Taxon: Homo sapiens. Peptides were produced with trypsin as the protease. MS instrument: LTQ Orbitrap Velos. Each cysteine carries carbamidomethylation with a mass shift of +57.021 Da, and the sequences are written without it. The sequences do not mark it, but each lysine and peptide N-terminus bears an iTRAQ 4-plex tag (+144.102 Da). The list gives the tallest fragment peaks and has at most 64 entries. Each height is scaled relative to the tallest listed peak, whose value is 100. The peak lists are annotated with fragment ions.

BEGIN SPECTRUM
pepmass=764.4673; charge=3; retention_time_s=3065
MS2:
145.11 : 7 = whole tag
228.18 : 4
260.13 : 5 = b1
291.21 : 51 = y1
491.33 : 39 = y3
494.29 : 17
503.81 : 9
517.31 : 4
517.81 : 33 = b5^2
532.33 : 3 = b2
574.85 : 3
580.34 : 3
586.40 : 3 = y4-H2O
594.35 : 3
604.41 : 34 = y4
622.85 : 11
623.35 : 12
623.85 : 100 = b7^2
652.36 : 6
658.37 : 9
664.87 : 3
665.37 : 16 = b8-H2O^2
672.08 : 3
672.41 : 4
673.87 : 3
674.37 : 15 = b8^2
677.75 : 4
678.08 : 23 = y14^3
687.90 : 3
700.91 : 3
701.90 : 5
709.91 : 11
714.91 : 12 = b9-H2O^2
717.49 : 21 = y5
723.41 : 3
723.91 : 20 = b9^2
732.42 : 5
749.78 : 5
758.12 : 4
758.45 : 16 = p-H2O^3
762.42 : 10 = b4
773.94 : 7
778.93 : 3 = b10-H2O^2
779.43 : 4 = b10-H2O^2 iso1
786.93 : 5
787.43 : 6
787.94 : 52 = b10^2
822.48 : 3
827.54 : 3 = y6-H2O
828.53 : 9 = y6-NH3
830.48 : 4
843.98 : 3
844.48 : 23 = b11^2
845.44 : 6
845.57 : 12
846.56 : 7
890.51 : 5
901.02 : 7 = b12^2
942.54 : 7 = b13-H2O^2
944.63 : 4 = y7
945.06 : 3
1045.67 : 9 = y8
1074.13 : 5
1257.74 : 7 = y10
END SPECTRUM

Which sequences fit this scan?
DKTEKPDTVQLLTVK
Estimated confidence: 99%